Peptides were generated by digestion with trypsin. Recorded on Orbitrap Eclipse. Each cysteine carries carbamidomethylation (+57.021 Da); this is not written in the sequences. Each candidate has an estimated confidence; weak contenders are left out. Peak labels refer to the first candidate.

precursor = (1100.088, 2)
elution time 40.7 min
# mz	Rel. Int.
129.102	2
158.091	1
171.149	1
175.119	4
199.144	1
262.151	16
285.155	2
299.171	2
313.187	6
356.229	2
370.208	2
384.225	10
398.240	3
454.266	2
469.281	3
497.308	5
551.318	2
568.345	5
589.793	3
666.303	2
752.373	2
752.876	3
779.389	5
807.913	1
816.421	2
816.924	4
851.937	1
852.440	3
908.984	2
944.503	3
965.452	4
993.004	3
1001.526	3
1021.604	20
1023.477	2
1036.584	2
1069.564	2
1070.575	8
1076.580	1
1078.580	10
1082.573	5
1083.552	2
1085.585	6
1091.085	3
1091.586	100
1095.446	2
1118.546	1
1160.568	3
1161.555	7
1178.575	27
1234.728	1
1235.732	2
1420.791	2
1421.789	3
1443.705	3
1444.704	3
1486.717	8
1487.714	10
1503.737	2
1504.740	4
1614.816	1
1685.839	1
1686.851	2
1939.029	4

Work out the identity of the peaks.
y1-NH3 at 158.091, a2 at 171.149, y1 at 175.119, b2 at 199.144, y2 at 262.151, int. VNA at 285.155, int. NAL at 299.171, b3 at 313.187, a4 at 356.229, int. NALA at 370.208, b4 at 384.225, int. VNAL at 398.240, int. KPID at 454.266, b5 at 497.308, b6-NH3 at 551.318, b6 at 568.345, y11++ at 589.793, y6 at 666.303, y14++ at 752.373, y14++ isotope at 752.876, y7 at 779.389, y15-NH3++ at 807.913, y15++ at 816.421, y15++ isotope at 816.924, y16++ at 851.937, y9 at 965.452, b10 at 1021.604, precursor-H2O++ at 1091.085, precursor-NH3++ at 1091.586, y11-H2O at 1160.568, y11-NH3 at 1161.555, y11 at 1178.575, b12 at 1234.728, b12 isotope at 1235.732, b14 at 1420.791, y14-NH3 at 1486.717, y14-NH3 isotope at 1487.714, y14 at 1503.737, y15-NH3 at 1614.816, y16-NH3 at 1685.839, y16-NH3 isotope at 1686.851

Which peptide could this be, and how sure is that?
1. VVNALAKPIDGRGEISTSESR (99%)

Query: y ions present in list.
y1, y2, y6, y7, y9, y11, y14, y15 and y16.